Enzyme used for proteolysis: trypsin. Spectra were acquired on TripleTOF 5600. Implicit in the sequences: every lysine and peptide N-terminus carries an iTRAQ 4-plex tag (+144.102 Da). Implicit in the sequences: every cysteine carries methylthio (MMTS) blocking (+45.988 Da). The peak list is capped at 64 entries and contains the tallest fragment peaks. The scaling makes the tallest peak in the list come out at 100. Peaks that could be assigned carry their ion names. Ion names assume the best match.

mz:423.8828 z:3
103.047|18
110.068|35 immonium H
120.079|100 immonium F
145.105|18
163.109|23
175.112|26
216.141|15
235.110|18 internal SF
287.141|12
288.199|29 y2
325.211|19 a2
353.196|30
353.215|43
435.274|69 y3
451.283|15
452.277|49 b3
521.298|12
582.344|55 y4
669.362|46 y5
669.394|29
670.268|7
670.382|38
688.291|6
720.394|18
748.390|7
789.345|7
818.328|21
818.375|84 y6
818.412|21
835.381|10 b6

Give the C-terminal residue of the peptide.
Arginine (R)

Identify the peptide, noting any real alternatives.
AHVCSFFIR, probability 99%